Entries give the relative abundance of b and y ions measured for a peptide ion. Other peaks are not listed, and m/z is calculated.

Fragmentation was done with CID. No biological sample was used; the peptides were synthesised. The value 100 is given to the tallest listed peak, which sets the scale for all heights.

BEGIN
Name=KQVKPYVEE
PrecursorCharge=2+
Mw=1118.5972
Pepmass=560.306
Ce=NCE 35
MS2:
486.779=100 [b8++]
843.509=76 [b7+]
991.509=75 [y8+]
863.451=60 [y7+]
636.288=56 [y5+]
484.324=37 [b4+]
764.383=31 [y6+]
539.235=30 [y4+]
356.229=29 [b3+]
744.440=23 [b6+]
496.258=17 [y8++]
972.551=15 [b8+]
422.258=11 [b7++]
277.103=10 [y2+]
376.171=7 [y3+]
257.161=4 [b2+]
432.229=4 [y7++]
242.666=2 [b4++]
372.724=2 [b6++]
382.695=2 [y6++]
581.377=2 [b5+]
END

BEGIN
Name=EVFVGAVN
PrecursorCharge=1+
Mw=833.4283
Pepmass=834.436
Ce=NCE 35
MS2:
702.382=100 [b7+]
603.314=38 [b6+]
606.325=12 [y6+]
459.256=10 [y5+]
360.188=3 [y4+]
475.255=3 [b4+]
376.187=2 [b3+]
532.277=2 [b5+]
END

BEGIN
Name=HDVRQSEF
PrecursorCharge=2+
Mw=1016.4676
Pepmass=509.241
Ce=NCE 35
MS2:
426.702=100 [b7++]
253.093=40 [b2+]
765.389=35 [y6+]
666.321=23 [y5+]
352.162=17 [b3+]
852.396=14 [b7+]
166.086=8 [y1+]
723.353=8 [b6+]
383.198=6 [y6++]
318.664=5 [b5++]
362.180=5 [b6++]
636.321=5 [b5+]
382.161=3 [y3+]
295.129=2 [y2+]
END

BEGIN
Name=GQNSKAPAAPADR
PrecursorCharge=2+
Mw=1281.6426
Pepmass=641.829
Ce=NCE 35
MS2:
697.363=100 [y7+]
768.400=57 [y8+]
586.294=33 [b6+]
458.236=20 [y4+]
549.289=12 [y11++]
825.421=11 [b9+]
515.257=9 [b5+]
896.495=9 [y9+]
387.162=8 [b4+]
1108.538=7 [b12+]
529.273=5 [y5+]
983.527=5 [y10+]
497.259=4 [b11++]
600.310=3 [y6+]
1097.570=3 [y11+]
300.130=2 [b3+]
492.267=2 [y10++]
754.384=2 [b8+]
186.087=1 [b2+]
448.751=1 [y9++]
END

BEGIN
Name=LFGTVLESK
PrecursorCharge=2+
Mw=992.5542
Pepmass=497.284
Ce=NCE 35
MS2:
733.409=100 [y7+]
261.160=22 [b2+]
476.271=8 [y4+]
880.477=8 [y8+]
234.145=7 [y2+]
575.340=7 [y5+]
676.388=4 [y6+]
363.187=3 [y3+]
419.229=3 [b4+]
318.181=2 [b3+]
440.742=2 [y8++]
518.297=2 [b5+]
631.381=2 [b6+]
760.424=2 [b7+]
END

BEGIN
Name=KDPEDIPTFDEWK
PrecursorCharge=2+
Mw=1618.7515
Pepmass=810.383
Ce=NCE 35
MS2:
922.430=100 [y7+]
1376.637=54 [y11+]
1035.515=38 [y8+]
698.336=36 [b6+]
746.336=29 [y12++]
688.822=26 [y11++]
585.251=21 [b5+]
1287.574=16 [b11+]
1150.542=15 [y9+]
1158.531=13 [b10+]
333.192=10 [y2+]
1491.664=10 [y12+]
462.235=8 [y3+]
737.330=8 [b12++]
1473.653=8 [b12+]
724.330=7 [y5+]
795.388=7 [b7+]
244.129=5 [b2+]
825.378=5 [y6+]
1279.584=5 [y10+]
470.225=4 [b4+]
577.262=4 [y4+]
461.719=3 [y7++]
640.296=3 [y10++]
1043.504=3 [b9+]
896.436=2 [b8+]
341.182=1 [b3+]
644.291=1 [b11++]
END

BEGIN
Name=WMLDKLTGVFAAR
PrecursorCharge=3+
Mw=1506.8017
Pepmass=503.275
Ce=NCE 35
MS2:
595.848=100 [y11++]
464.262=45 [y4+]
661.368=18 [y12++]
318.127=17 [b2+]
317.193=14 [y3+]
620.352=13 [y6+]
481.793=12 [y9++]
539.306=11 [y10++]
232.634=10 [y4++]
431.211=8 [b3+]
522.781=7 [b9++]
246.156=5 [y2+]
361.203=5 [y7++]
444.736=5 [b7++]
473.247=4 [b8++]
721.399=4 [y7+]
310.679=3 [y6++]
417.745=3 [y8++]
563.330=3 [y5+]
159.100=2 [y3++]
175.119=2 [y1+]
282.169=2 [y5++]
394.212=2 [b6++]
546.238=2 [b4+]
674.333=2 [b5+]
787.417=2 [b6+]
834.483=2 [y8+]
888.465=2 [b7+]
945.486=2 [b8+]
1044.555=2 [b9+]
631.834=1 [b11++]
END

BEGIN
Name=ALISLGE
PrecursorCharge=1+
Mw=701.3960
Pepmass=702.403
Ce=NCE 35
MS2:
555.350=100 [b6+]
405.198=91 [y4+]
498.329=89 [b5+]
385.245=84 [b4+]
518.282=50 [y5+]
631.366=30 [y6+]
205.082=14 [y2+]
298.213=14 [b3+]
318.166=5 [y3+]
END